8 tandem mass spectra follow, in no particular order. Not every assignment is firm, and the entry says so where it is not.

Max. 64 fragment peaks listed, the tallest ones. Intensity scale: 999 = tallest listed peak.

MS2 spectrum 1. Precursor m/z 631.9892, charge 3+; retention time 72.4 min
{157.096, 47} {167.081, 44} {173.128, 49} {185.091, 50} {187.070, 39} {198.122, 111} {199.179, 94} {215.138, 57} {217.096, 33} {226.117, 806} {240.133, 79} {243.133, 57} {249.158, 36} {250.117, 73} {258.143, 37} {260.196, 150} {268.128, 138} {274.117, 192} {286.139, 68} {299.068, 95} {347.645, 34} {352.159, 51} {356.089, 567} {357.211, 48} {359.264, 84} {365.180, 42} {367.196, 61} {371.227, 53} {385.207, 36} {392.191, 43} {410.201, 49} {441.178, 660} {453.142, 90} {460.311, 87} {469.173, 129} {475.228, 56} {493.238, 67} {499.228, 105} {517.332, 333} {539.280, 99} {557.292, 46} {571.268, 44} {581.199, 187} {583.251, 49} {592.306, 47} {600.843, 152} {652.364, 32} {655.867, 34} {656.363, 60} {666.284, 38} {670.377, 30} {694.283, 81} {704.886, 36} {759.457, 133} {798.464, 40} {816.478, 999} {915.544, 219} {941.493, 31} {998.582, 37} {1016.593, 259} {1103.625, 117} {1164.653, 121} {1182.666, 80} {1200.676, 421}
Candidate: FC[Trioxidation]GLPQPSTVGELGTVLK
Est. probability: 0.90
Modifications: trioxidation on C2; Elemental formula: C83H136N20O28S; Error: -5.1 ppm; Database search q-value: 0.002
Fragment assignments:
{157.096, 47}[internal VG] {167.081, 44}[internal PS-H2O] {173.128, 49}[?] {185.091, 50}[internal PS] {187.070, 39}[internal GE] {198.122, 111}[internal PQ-CO] {199.179, 94}[?] {215.138, 57}[internal EL-CO] {217.096, 33}[?] {226.117, 806}[internal PQ] {240.133, 79}[internal TVG-H2O] {243.133, 57}[internal EL] {249.158, 36}[?] {250.117, 73}[?] {258.143, 37}[internal TVG] {260.196, 150}[y2] {268.128, 138}[internal PST-H2O] {274.117, 192}[?] {286.139, 68}[internal PST] {299.068, 95}[b2] {347.645, 34}[?] {352.159, 51}[?] {356.089, 567}[b3] {357.211, 48}[?] {359.264, 84}[y3] {365.180, 42}[?] {367.196, 61}[?] {371.227, 53}[y7-H2O^2+] {385.207, 36}[internal PSTV] {392.191, 43}[?] {410.201, 49}[internal PQPS] {441.178, 660}[a4] {453.142, 90}[?] {460.311, 87}[y4] {469.173, 129}[b4] {475.228, 56}[?] {493.238, 67}[?] {499.228, 105}[?] {517.332, 333}[y5] {539.280, 99}[?] {557.292, 46}[?] {571.268, 44}[internal PSTVGE] {581.199, 187}[?] {583.251, 49}[?] {592.306, 47}[?] {600.843, 152}[y12^2+] {652.364, 32}[?] {655.867, 34}[y13-H2O^2+] {656.363, 60}[y13-NH3^2+] {666.284, 38}[a6] {670.377, 30}[?] {694.283, 81}[b6] {704.886, 36}[y14-NH3^2+] {759.457, 133}[y7] {798.464, 40}[?] {816.478, 999}[y8] {915.544, 219}[y9] {941.493, 31}[?] {998.582, 37}[y10-H2O] {1016.593, 259}[y10] {1103.625, 117}[y11] {1164.653, 121}[?] {1182.666, 80}[y12-H2O] {1200.676, 421}[y12]

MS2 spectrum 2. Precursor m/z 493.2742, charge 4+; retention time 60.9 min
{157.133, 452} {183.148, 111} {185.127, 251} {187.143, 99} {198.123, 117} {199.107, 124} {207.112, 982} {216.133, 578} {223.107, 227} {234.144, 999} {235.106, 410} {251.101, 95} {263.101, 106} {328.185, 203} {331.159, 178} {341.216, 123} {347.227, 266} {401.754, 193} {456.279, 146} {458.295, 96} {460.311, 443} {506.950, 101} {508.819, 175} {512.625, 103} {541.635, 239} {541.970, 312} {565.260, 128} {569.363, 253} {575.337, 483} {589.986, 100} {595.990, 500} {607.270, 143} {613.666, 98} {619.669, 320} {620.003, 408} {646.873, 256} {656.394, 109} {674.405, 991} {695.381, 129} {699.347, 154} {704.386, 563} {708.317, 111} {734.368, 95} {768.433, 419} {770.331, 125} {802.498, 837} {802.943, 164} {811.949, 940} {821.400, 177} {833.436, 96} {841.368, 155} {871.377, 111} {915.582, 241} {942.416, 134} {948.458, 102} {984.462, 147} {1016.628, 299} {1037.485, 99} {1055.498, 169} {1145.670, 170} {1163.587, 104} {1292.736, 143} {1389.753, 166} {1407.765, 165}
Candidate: IAYSKDFETLKVDLLSK
Est. probability: 0.75
Fragment assignments:
{157.133, 452}[a2] {183.148, 111}[?] {185.127, 251}[b2] {187.143, 99}[?] {198.123, 117}[?] {199.107, 124}[?] {207.112, 982}[internal AY-CO] {216.133, 578}[y2-H2O] {223.107, 227}[internal YS-CO] {234.144, 999}[y2] {235.106, 410}[internal AY] {251.101, 95}[internal YS] {263.101, 106}[internal DF] {328.185, 203}[internal VDL] {331.159, 178}[b6-NH3^2+] {341.216, 123}[?] {347.227, 266}[y3] {401.754, 193}[y7^2+] {456.279, 146}[internal LKVD] {458.295, 96}[y8^2+] {460.311, 443}[y4] {506.950, 101}[?] {508.819, 175}[y9^2+] {512.625, 103}[y13^3+] {541.635, 239}[y14^3+] {541.970, 312}[y14^3+ M+1] {565.260, 128}[?] {569.363, 253}[?] {575.337, 483}[y5] {589.986, 100}[?] {595.990, 500}[y15^3+] {607.270, 143}[?] {613.666, 98}[?] {619.669, 320}[y16^3+] {620.003, 408}[y16^3+ M+1] {646.873, 256}[y11^2+] {656.394, 109}[y6-H2O] {674.405, 991}[y6] {695.381, 129}[y12-H2O^2+] {699.347, 154}[?] {704.386, 563}[y12^2+] {708.317, 111}[?] {734.368, 95}[?] {768.433, 419}[y13^2+] {770.331, 125}[?] {802.498, 837}[y7] {802.943, 164}[y14-H2O^2+] {811.949, 940}[y14^2+] {821.400, 177}[?] {833.436, 96}[?] {841.368, 155}[?] {871.377, 111}[?] {915.582, 241}[y8] {942.416, 134}[?] {948.458, 102}[?] {984.462, 147}[?] {1016.628, 299}[y9] {1037.485, 99}[b9-H2O] {1055.498, 169}[b9] {1145.670, 170}[y10] {1163.587, 104}[?] {1292.736, 143}[y11] {1389.753, 166}[y12-H2O] {1407.765, 165}[y12]

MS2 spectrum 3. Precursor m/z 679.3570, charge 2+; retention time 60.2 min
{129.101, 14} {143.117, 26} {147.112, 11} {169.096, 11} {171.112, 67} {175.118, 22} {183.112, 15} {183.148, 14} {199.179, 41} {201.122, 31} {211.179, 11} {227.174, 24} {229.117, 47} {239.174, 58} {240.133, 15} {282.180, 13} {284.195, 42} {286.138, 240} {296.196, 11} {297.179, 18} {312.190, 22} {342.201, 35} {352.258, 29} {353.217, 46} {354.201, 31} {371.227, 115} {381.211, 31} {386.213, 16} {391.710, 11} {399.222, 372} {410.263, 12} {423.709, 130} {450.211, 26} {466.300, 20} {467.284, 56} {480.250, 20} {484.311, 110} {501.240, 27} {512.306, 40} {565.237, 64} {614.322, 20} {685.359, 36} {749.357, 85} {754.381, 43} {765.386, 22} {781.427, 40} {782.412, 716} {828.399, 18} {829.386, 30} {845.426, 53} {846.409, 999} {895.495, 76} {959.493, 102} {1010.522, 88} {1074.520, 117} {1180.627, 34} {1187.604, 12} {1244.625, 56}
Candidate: IGLDLPALN[Deamidated]M[Oxidation]QR
Est. probability: 0.90
Other contenders: IGLDLPALNM[Oxidation]Q[Deamidated]R - 0.05
Too few site-determining ions to place the modification firmly.
Modifications: deamidation on N9 and oxidation on M10; Elemental formula: C58H100N16O19S; Error: -5.7 ppm
Fragment assignments (top candidate):
{129.101, 14}[?] {143.117, 26}[a2] {147.112, 11}[?] {169.096, 11}[internal PA] {171.112, 67}[b2] {175.118, 22}[y1] {183.112, 15}[?] {183.148, 14}[?] {199.179, 41}[?] {201.122, 31}[internal LD-CO] {211.179, 11}[?] {227.174, 24}[?] {229.117, 47}[internal LD] {239.174, 58}[?] {240.133, 15}[?] {282.180, 13}[internal LPA] {284.195, 42}[b3] {286.138, 240}[internal GLD] {296.196, 11}[?] {297.179, 18}[?] {312.190, 22}[?] {342.201, 35}[internal LDL] {352.258, 29}[?] {353.217, 46}[?] {354.201, 31}[?] {371.227, 115}[a4] {381.211, 31}[b4-H2O] {386.213, 16}[y3-CH4SO] {391.710, 11}[y7-CH4SO^2+] {399.222, 372}[b4] {410.263, 12}[?] {423.709, 130}[y7^2+] {450.211, 26}[y3] {466.300, 20}[?] {467.284, 56}[?] {480.250, 20}[y8^2+] {484.311, 110}[a5] {501.240, 27}[y4-CH4SO] {512.306, 40}[b5] {565.237, 64}[y4] {614.322, 20}[y5-CH4SO] {685.359, 36}[y6-CH4SO] {749.357, 85}[y6] {754.381, 43}[?] {765.386, 22}[?] {781.427, 40}[?] {782.412, 716}[y7-CH4SO] {828.399, 18}[?] {829.386, 30}[y7-NH3] {845.426, 53}[?] {846.409, 999}[y7] {895.495, 76}[y8-CH4SO] {959.493, 102}[y8] {1010.522, 88}[y9-CH4SO] {1074.520, 117}[y9] {1180.627, 34}[y11-CH4SO] {1187.604, 12}[y10] {1244.625, 56}[y11]

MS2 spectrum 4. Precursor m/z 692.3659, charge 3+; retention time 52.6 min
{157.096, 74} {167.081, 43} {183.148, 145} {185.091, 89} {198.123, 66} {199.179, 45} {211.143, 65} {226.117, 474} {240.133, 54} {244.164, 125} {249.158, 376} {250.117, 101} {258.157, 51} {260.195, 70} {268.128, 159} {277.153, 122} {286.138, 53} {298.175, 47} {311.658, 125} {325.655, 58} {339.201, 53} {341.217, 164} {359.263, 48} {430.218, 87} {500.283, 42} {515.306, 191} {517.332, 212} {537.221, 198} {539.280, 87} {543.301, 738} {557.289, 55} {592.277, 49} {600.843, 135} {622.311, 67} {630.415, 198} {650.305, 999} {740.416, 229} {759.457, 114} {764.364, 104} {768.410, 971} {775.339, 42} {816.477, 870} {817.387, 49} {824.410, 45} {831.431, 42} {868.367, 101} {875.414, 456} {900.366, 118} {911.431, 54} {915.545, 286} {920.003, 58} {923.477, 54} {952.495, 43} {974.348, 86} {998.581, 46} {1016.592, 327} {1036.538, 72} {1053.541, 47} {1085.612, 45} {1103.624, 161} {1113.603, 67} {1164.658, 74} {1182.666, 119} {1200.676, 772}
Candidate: no peptide assigned

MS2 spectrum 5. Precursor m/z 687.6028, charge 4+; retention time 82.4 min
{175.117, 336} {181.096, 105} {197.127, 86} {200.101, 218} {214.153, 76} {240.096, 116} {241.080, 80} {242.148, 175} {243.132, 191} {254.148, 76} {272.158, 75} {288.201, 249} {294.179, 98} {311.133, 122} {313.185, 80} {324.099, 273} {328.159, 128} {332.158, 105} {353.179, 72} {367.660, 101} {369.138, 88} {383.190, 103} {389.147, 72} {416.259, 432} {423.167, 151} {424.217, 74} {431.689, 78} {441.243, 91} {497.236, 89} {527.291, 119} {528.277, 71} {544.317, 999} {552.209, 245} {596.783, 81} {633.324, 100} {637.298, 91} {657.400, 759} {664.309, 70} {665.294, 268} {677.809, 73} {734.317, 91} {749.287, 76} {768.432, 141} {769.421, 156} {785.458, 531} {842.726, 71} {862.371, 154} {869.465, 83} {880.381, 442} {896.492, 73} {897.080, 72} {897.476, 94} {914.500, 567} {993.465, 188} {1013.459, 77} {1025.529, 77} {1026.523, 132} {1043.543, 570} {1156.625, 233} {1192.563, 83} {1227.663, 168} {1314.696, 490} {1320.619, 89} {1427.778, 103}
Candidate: YC[Carbamidomethyl]VQ[Deamidated]LSQIQAQISALEEQLQQIR
Est. probability: 0.98
Modifications: carbamidomethylation on C2 and deamidation on Q4; Elemental formula: C118H195N33O40S; Error: -5.0 ppm; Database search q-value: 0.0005
Fragment assignments:
{175.117, 336}[y1] {181.096, 105}[?] {197.127, 86}[?] {200.101, 218}[internal QA] {214.153, 76}[internal QI-CO] {240.096, 116}[?] {241.080, 80}[?] {242.148, 175}[internal QI] {243.132, 191}[internal Q[Deamidated]L] {254.148, 76}[internal ISA-H2O] {272.158, 75}[internal ISA] {288.201, 249}[y2] {294.179, 98}[?] {311.133, 122}[?] {313.185, 80}[internal IQA] {324.099, 273}[b2] {328.159, 128}[internal QAQ] {332.158, 105}[?] {353.179, 72}[?] {367.660, 101}[?] {369.138, 88}[?] {383.190, 103}[?] {389.147, 72}[internal C[Carbamidomethyl]VQ[Deamidated]] {416.259, 432}[y3] {423.167, 151}[b3] {424.217, 74}[?] {431.689, 78}[?] {441.243, 91}[internal QIQA] {497.236, 89}[?] {527.291, 119}[y4-NH3] {528.277, 71}[?] {544.317, 999}[y4] {552.209, 245}[b4] {596.783, 81}[?] {633.324, 100}[?] {637.298, 91}[a5] {657.400, 759}[y5] {664.309, 70}[?] {665.294, 268}[b5] {677.809, 73}[?] {734.317, 91}[b6-H2O] {749.287, 76}[?] {768.432, 141}[y6-NH3] {769.421, 156}[y13-H2O^2+] {785.458, 531}[y6] {842.726, 71}[?] {862.371, 154}[b7-H2O] {869.465, 83}[?] {880.381, 442}[b7] {896.492, 73}[y7-H2O] {897.080, 72}[?] {897.476, 94}[y7-NH3] {914.500, 567}[y7] {993.465, 188}[b8] {1013.459, 77}[?] {1025.529, 77}[y8-H2O] {1026.523, 132}[y8-NH3] {1043.543, 570}[y8] {1156.625, 233}[y9] {1192.563, 83}[b10] {1227.663, 168}[y10] {1314.696, 490}[y11] {1320.619, 89}[b11] {1427.778, 103}[y12]

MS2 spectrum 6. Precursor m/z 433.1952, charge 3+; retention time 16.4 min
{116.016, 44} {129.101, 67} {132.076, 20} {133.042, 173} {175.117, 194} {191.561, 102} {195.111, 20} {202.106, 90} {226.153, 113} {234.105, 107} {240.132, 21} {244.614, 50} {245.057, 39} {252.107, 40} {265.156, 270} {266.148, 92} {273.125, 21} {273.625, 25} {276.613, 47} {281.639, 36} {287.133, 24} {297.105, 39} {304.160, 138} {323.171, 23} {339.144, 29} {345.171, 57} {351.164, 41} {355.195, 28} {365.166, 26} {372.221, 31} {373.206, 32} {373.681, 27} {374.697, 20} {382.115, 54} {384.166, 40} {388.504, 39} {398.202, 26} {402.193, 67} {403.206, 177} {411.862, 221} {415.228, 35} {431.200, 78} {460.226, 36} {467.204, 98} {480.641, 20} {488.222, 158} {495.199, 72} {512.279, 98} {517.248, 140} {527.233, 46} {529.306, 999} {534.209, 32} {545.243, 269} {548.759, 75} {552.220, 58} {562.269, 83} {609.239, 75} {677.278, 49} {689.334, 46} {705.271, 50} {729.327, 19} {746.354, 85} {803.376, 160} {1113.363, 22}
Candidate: HN[Ammonia-loss]M[Oxidation]LGGC[Carbamidomethyl]PKER
Est. probability: 0.65
Fragment assignments:
{116.016, 44}[?] {129.101, 67}[?] {132.076, 20}[?] {133.042, 173}[imm. C(cam)] {175.117, 194}[y1] {191.561, 102}[b3^2+] {195.111, 20}[?] {202.106, 90}[?] {226.153, 113}[internal PK] {234.105, 107}[?] {240.132, 21}[?] {244.614, 50}[?] {245.057, 39}[internal N[Ammonia-loss]M[Oxidation]] {252.107, 40}[?] {265.156, 270}[y4^2+] {266.148, 92}[?] {273.125, 21}[?] {273.625, 25}[?] {276.613, 47}[b5^2+] {281.639, 36}[?] {287.133, 24}[y2-NH3] {297.105, 39}[?] {304.160, 138}[y2] {323.171, 23}[?] {339.144, 29}[?] {345.171, 57}[y5^2+] {351.164, 41}[?] {355.195, 28}[internal PKE] {365.166, 26}[y6-NH3^2+] {372.221, 31}[?] {373.206, 32}[?] {373.681, 27}[y6^2+] {374.697, 20}[?] {382.115, 54}[b3] {384.166, 40}[?] {388.504, 39}[?] {398.202, 26}[?] {402.193, 67}[y7^2+] {403.206, 177}[?] {411.862, 221}[prec-CH4SO^3+] {415.228, 35}[y3-NH3] {431.200, 78}[b4-CH4SO] {460.226, 36}[?] {467.204, 98}[a4] {480.641, 20}[?] {488.222, 158}[b5-CH4SO] {495.199, 72}[b4] {512.279, 98}[y4-NH3] {517.248, 140}[?] {527.233, 46}[?] {529.306, 999}[y4] {534.209, 32}[b5-H2O] {545.243, 269}[b6-CH4SO] {548.759, 75}[?] {552.220, 58}[b5] {562.269, 83}[?] {609.239, 75}[b6] {677.278, 49}[?] {689.334, 46}[y5] {705.271, 50}[b7-CH4SO] {729.327, 19}[y6-NH3] {746.354, 85}[y6] {803.376, 160}[y7] {1113.363, 22}[?]

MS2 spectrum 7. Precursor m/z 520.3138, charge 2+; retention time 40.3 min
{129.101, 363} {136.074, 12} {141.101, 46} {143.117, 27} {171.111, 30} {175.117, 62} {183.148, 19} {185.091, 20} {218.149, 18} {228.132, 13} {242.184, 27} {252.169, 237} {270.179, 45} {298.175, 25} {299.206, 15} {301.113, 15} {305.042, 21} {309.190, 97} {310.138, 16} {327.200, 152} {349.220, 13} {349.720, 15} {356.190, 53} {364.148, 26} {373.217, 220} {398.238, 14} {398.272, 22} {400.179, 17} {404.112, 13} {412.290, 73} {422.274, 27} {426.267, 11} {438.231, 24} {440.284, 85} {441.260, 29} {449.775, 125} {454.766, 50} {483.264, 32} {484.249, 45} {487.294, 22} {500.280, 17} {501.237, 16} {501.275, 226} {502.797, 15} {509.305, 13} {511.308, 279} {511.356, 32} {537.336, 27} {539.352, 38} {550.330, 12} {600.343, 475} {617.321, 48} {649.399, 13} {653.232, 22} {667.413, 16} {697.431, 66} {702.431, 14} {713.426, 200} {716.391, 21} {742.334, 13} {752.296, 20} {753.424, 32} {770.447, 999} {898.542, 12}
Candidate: [Formyl]-IKGLVQPTR
Est. probability: 0.90
Modifications: formylation on the N-terminus; Elemental formula: C46H82N14O13; Error: -5.3 ppm; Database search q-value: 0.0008
Fragment assignments:
{129.101, 363}[?] {136.074, 12}[?] {141.101, 46}[?] {143.117, 27}[internal GL-CO] {171.111, 30}[internal GL] {175.117, 62}[y1] {183.148, 19}[?] {185.091, 20}[?] {218.149, 18}[?] {228.132, 13}[internal VQ] {242.184, 27}[a2] {252.169, 237}[b2-H2O] {270.179, 45}[b2] {298.175, 25}[?] {299.206, 15}[a3] {301.113, 15}[?] {305.042, 21}[?] {309.190, 97}[b3-H2O] {310.138, 16}[?] {327.200, 152}[b3] {349.220, 13}[?] {349.720, 15}[?] {356.190, 53}[y3-NH3] {364.148, 26}[?] {373.217, 220}[y3] {398.238, 14}[internal GLVQ] {398.272, 22}[internal KGLV] {400.179, 17}[?] {404.112, 13}[?] {412.290, 73}[a4] {422.274, 27}[b4-H2O] {426.267, 11}[?] {438.231, 24}[?] {440.284, 85}[b4] {441.260, 29}[y8-NH3^2+] {449.775, 125}[y8^2+] {454.766, 50}[?] {483.264, 32}[y4-H2O] {484.249, 45}[y4-NH3] {487.294, 22}[?] {500.280, 17}[?] {501.237, 16}[?] {501.275, 226}[y4] {502.797, 15}[?] {509.305, 13}[?] {511.308, 279}[prec-H2O^2+] {511.356, 32}[a5] {537.336, 27}[?] {539.352, 38}[b5] {550.330, 12}[?] {600.343, 475}[y5] {617.321, 48}[?] {649.399, 13}[b6-H2O] {653.232, 22}[?] {667.413, 16}[b6] {697.431, 66}[?] {702.431, 14}[?] {713.426, 200}[y6] {716.391, 21}[?] {742.334, 13}[?] {752.296, 20}[?] {753.424, 32}[y7-NH3] {770.447, 999}[y7] {898.542, 12}[y8]

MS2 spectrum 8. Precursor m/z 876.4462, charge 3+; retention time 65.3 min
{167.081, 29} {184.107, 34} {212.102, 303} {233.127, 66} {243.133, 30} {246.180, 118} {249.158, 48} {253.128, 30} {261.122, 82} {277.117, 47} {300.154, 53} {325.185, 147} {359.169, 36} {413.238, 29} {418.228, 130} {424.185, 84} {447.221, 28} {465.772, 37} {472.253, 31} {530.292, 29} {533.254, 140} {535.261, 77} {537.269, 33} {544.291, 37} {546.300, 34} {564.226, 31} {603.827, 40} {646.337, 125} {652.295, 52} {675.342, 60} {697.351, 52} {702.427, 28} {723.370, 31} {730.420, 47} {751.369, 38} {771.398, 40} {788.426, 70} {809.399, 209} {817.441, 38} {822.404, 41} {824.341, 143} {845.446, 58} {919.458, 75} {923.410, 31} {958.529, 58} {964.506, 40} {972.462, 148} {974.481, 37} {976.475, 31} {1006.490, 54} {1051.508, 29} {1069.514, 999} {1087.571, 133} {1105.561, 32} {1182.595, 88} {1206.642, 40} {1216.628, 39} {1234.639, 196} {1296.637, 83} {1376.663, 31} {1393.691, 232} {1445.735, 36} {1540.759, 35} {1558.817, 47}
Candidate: NK[Formyl]KFELGLEFPNLPYYIDGDVK
Est. probability: 0.50
Other contenders: NKK[Formyl]FELGLEFPNLPYYIDGDVK - 0.20; [Formyl]-NKKFELGLEFPNLPYYIDGDVK - 0.20
Too few site-determining ions to place the modification firmly.
Fragment assignments (top candidate):
{167.081, 29}[?] {184.107, 34}[internal PN-CO] {212.102, 303}[internal PN] {233.127, 66}[internal PY-CO] {243.133, 30}[internal EL] {246.180, 118}[y2] {249.158, 48}[?] {253.128, 30}[b2-H2O] {261.122, 82}[internal PY] {277.117, 47}[internal FE] {300.154, 53}[internal ELG] {325.185, 147}[internal PNL] {359.169, 36}[internal FPN] {413.238, 29}[internal ELGL] {418.228, 130}[y4] {424.185, 84}[internal PYY] {447.221, 28}[internal FELG] {465.772, 37}[?] {472.253, 31}[internal FPNL] {530.292, 29}[?] {533.254, 140}[y5] {535.261, 77}[y9^2+] {537.269, 33}[internal LPYY] {544.291, 37}[b9^2+] {546.300, 34}[b4] {564.226, 31}[?] {603.827, 40}[?] {646.337, 125}[y6] {652.295, 52}[internal PYYID] {675.342, 60}[b5] {697.351, 52}[y12^2+] {702.427, 28}[?] {723.370, 31}[b12^2+] {730.420, 47}[?] {751.369, 38}[?] {771.398, 40}[b6-NH3] {788.426, 70}[b6] {809.399, 209}[y7] {817.441, 38}[?] {822.404, 41}[?] {824.341, 143}[?] {845.446, 58}[b7] {919.458, 75}[?] {923.410, 31}[?] {958.529, 58}[b8] {964.506, 40}[?] {972.462, 148}[y8] {974.481, 37}[?] {976.475, 31}[?] {1006.490, 54}[?] {1051.508, 29}[y9-H2O] {1069.514, 999}[y9] {1087.571, 133}[b9] {1105.561, 32}[b18^2+] {1182.595, 88}[y10] {1206.642, 40}[a10] {1216.628, 39}[b10-H2O] {1234.639, 196}[b10] {1296.637, 83}[y11] {1376.663, 31}[y12-NH3] {1393.691, 232}[y12] {1445.735, 36}[b12] {1540.759, 35}[y13] {1558.817, 47}[b13]

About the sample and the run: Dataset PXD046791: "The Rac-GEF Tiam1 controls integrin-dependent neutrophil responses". Source organism: Mus musculus. Experimental condition: material: neutrophils; treatment: fMLP; bait GST-Rac1-G15A; extract: GST-Rac1-G15A pull-down, high-pH reversed-phase fractions. Proteins were proteolysed with trypsin. Precursors were fragmented using HCD; instrument: Orbitrap Fusion Lumos.